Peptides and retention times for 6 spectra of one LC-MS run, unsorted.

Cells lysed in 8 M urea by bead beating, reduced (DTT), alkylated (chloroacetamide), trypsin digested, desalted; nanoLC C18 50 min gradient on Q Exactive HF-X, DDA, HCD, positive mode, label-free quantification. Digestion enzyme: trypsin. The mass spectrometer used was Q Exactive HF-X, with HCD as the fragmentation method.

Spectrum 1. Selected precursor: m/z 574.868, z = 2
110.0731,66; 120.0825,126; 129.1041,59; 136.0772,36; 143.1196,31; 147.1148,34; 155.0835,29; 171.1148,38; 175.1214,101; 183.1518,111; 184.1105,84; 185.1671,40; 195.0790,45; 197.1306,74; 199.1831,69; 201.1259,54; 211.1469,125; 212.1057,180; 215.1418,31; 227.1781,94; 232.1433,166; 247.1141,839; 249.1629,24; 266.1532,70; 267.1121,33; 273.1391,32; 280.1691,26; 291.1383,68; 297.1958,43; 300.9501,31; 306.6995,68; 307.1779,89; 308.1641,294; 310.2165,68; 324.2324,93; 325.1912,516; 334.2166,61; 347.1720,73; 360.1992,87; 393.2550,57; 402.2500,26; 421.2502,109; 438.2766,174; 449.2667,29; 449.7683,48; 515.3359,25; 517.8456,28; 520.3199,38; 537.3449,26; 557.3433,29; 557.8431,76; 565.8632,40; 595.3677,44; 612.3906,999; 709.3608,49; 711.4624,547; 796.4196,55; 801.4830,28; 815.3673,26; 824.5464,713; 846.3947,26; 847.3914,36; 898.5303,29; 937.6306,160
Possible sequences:
1) NPIIVPILNR, 0.99
Fragment matches: y5 612.3906, y7 824.5464, y6 711.4624, b3 325.1912, b3-NH3 308.1641, b2 212.1057, b4 438.2766, y8 937.6306, internal PI 211.1469, internal PI-CO 183.1518, b4-NH3 421.2502, y1 175.1214, internal II 227.1781, internal PII 324.2324, b3-H2O 307.1779, a2 184.1105, internal VP 197.1306, internal II-CO 199.1831, internal IVP 310.2165, y5++ 306.6995, b2-NH3 195.0790, y5-NH3 595.3677, a3 297.1958, p-H2O++ 565.8632, b5-NH3 520.3199, y9++ 517.8456, y3 402.2500, b5 537.3449, y4 515.3359
Retention time: 54.9 min

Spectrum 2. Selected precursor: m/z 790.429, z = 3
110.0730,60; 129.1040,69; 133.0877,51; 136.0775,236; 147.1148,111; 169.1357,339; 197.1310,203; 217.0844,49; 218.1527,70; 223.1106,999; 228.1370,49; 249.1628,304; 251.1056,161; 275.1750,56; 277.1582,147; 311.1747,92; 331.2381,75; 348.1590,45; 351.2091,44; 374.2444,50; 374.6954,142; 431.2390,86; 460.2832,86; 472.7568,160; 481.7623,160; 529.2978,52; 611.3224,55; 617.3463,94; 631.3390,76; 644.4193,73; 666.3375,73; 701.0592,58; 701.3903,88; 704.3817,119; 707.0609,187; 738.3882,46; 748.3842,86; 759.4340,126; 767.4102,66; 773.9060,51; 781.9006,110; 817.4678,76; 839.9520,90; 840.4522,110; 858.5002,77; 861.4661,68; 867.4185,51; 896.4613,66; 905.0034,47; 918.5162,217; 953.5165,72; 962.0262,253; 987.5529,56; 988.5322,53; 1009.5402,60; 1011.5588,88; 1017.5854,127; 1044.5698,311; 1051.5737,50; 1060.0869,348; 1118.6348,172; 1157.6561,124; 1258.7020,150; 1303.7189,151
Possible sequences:
1) SYPVNTAQHLTIGEVDAIELAK, 0.99
Fragment matches: a2 223.1106, y20++ 1060.0869, internal PV-CO 169.1357, y10 1044.5698, y18++ 962.0262, immonium Y 136.0775, internal PV 197.1310, y20+++ 707.0609, b2 251.1056, y12 1258.7020, y7 759.4340, y11 1157.6561, y1 147.1148, internal PVN 311.1747, y19++ 1011.5588, y4 460.2832, y8 858.5002, y3 331.2381, y18-NH3++ 953.5165, y2 218.1527, y1-H2O 129.1040, immonium H 110.0730, y9 987.5529, internal PVNTAQ 611.3224, y20-NH3++ 1051.5737, y17++ 905.0034, b3 348.1590
Apparently also in the isolation window: YLGQTVTLSGWVQK/2 at m/z 790.44, with y2 275.1750, b2 277.1582, y3 374.2444, y5 617.3463, y6 704.3817, y7 817.4678, y8 918.5162, y9 1017.5854, y10 1118.6348, y12 1303.7189
Retention time: 53.4 min

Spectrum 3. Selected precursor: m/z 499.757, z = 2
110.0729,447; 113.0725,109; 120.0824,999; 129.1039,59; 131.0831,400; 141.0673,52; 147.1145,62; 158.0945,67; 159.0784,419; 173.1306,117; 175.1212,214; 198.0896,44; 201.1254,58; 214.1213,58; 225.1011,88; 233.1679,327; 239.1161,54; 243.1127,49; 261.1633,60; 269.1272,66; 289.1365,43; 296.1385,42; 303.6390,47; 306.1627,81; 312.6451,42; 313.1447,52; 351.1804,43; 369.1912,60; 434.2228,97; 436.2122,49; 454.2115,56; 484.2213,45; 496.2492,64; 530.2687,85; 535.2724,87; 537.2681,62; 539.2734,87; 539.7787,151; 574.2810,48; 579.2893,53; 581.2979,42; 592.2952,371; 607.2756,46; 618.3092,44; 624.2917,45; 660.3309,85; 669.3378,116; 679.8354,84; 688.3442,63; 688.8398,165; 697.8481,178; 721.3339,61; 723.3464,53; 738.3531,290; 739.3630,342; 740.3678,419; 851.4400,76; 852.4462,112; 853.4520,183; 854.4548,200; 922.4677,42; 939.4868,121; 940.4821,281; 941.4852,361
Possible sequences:
1) FLNQSFDK, 0.99
Fragment matches: immonium F 120.0824, a2 233.1679, y6 738.3531, y7 851.4400, y4 496.2492, y1 147.1145, y6-NH3 721.3339, b2 261.1633, y1-H2O 129.1039, y5-NH3 607.2756
Apparently also in the isolation window: TGTGTHSLFGTQMR/3 at m/z 498.58, with b2 159.0784, y1 175.1212, y2 306.1627, y3 434.2228, y4 535.2724, y5 592.2952, y6 739.3630, y7 852.4462, y8 939.4868
Retention time: 39.4 min

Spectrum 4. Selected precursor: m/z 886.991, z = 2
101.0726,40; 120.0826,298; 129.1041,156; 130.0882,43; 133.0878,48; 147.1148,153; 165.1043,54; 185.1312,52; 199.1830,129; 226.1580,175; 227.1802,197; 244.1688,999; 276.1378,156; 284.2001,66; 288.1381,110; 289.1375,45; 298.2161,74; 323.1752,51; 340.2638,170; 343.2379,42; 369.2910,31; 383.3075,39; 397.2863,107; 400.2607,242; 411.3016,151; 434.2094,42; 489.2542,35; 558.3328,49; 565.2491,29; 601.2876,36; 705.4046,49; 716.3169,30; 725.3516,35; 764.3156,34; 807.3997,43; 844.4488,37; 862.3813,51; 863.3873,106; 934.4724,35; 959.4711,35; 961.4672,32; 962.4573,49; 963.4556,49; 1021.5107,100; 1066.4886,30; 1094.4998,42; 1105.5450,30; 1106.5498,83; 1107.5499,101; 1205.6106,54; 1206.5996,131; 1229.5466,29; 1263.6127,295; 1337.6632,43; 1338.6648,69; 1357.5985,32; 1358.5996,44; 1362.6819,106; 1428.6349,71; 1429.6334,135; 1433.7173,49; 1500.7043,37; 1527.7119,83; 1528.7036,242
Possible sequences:
1) LILAVGGQSNDFGTPGVK, 0.99
Fragment matches: immonium F 120.0826, y13 1263.6127, y4 400.2607, b2 227.1802, b3 340.2638, y1-H2O 129.1041, y1 147.1148, b4 411.3016, y12 1206.5996, a2 199.1830, internal ILAV 397.2863, y14 1362.6819, y10 1021.5107, internal ILA 298.2161, internal LAV 284.2001, y7 705.4046, y15 1433.7173, y6 558.3328, y1-NH3 130.0882, immonium Q 101.0726, a4 383.3075, y9 934.4724
Retention time: 52.0 min

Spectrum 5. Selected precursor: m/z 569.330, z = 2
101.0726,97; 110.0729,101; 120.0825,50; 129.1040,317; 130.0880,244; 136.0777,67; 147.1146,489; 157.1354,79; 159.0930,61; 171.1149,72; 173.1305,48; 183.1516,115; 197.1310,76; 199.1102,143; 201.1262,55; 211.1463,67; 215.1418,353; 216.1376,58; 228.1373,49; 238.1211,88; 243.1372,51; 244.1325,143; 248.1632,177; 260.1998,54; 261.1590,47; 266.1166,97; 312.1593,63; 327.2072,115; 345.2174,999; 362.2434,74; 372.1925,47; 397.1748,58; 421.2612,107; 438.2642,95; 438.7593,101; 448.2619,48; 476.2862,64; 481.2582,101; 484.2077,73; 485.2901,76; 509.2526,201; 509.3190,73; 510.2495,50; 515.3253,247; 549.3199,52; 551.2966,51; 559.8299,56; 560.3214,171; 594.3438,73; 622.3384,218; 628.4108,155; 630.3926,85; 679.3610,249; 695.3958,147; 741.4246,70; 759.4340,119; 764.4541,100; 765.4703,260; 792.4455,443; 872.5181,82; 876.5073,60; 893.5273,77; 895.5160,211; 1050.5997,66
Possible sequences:
1) EISLWFSKK, 0.90
Fragment matches: y3-NH3 345.2174, y1 147.1146, a2 215.1418, y1-H2O 129.1040, y1-NH3 130.0880, y7 895.5160, p-H2O++ 560.3214, y5 695.3958, y3 362.2434, y4 509.3190, b3-H2O 312.1593, immonium W 159.0930, b2 243.1372, immonium F 120.0825, y7++ 448.2619
Retention time: 49.4 min

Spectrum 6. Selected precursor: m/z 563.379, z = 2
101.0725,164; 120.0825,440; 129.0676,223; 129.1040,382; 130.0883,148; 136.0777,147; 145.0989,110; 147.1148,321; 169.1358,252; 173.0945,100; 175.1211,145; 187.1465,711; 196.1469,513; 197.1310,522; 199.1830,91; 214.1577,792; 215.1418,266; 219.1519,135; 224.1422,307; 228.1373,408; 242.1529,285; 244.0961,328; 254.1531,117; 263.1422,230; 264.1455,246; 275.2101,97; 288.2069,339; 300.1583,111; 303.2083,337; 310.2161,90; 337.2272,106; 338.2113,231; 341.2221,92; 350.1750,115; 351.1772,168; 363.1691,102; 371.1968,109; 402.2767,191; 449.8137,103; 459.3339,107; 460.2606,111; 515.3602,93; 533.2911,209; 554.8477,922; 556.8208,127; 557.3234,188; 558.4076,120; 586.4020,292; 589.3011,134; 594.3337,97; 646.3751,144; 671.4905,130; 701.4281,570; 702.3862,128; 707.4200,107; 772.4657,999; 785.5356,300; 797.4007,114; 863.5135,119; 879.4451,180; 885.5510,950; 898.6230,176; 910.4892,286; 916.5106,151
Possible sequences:
1) GGILNLVALKK, 0.99
Fragment matches: b3 228.1373, y1-H2O 129.1040, y1 147.1148, y7 785.5356, y8 898.6230, y1-NH3 130.0883, y6 671.4905, y5 558.4076, y4 459.3339, y8++ 449.8137, y2 275.2101, b4 341.2221
Retention time: 51.2 min